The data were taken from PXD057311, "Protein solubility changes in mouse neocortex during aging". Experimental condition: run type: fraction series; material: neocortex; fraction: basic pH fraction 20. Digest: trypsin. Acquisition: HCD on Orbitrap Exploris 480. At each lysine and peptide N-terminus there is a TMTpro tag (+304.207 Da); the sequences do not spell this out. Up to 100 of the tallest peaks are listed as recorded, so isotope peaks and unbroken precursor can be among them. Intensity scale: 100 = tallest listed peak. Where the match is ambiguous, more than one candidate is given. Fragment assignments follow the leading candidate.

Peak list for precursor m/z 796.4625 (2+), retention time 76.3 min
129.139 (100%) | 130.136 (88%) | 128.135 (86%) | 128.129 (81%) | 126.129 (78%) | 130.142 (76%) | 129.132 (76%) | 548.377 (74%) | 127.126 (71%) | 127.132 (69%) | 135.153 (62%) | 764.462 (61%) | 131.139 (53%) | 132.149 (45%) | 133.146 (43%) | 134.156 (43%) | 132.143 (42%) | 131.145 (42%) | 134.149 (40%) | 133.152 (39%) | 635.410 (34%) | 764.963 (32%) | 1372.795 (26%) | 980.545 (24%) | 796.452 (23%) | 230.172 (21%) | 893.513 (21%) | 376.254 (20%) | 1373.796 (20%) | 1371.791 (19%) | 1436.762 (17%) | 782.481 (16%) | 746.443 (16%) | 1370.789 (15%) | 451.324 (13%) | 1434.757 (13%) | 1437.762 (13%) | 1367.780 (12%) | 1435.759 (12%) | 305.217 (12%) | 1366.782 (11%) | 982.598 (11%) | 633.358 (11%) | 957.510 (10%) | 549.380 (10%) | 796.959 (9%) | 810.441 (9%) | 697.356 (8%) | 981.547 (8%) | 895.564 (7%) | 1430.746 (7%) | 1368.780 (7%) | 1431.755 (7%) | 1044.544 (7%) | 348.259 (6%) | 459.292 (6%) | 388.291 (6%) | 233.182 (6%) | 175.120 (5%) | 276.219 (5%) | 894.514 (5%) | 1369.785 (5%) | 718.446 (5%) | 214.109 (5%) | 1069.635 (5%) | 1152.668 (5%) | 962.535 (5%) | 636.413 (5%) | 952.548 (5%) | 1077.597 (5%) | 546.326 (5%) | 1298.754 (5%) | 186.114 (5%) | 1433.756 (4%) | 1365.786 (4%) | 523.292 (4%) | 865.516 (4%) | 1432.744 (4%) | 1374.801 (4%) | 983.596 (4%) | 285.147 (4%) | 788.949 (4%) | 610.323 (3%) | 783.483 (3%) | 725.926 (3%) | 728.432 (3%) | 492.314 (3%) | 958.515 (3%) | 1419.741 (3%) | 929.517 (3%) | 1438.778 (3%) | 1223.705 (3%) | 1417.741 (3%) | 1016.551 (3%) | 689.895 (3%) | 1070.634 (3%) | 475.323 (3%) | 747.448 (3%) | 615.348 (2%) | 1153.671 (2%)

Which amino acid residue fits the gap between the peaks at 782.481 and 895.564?
The difference is 113.083, which corresponds to leucine or isoleucine (L/I), residue mass 113.084.

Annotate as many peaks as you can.
451.324 = y1, 548.377 = y2, 635.410 = y3, 782.481 = y4, 895.564 = y5, 982.598 = y6, 1069.635 = y7, 376.254 = b1, 523.292 = b2, 610.323 = b3, 697.356 = b4, 810.441 = b5, 957.510 = b6, 1044.544 = b7, 764.462 = y4-H2O, 1152.668 = y8-CH4SO, 459.292 = b2-CH4SO, 546.326 = b3-CH4SO, 633.358 = b4-CH4SO, 746.443 = b5-CH4SO, 893.513 = b6-CH4SO, 980.545 = b7-CH4SO, 1077.597 = b8-CH4SO, 348.259 = a1, 929.517 = a6, 1016.551 = a7, 305.217 = whole tag, 126.129 = reporter, 127.126 = reporter, 127.132 = reporter, 128.129 = reporter, 128.135 = reporter, 129.132 = reporter, 129.139 = reporter, 130.136 = reporter, 130.142 = reporter, 131.139 = reporter, 131.145 = reporter, 132.143 = reporter, 132.149 = reporter, 133.146 = reporter, 133.152 = reporter, 134.149 = reporter, 134.156 = reporter, 135.153 = reporter, 549.380 = y2 isotope, 636.413 = y3 isotope, 747.448 = b5-CH4SO isotope, 783.483 = y4 isotope, 894.514 = b6-CH4SO isotope, 958.515 = b6 isotope, 981.547 = b7-CH4SO isotope, 983.596 = y6 isotope, 1070.634 = y7 isotope, 1153.671 = y8-CH4SO isotope

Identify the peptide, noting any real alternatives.
1) AM(+15.99)SSLFSPK	very high

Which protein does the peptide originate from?
Serine--tRNA ligase, cytoplasmic (Sars1, Q8C483), residues 434 to 442.

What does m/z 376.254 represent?
m/z 376.254 is assigned as b1, that is, the first residue (A), charge 1+.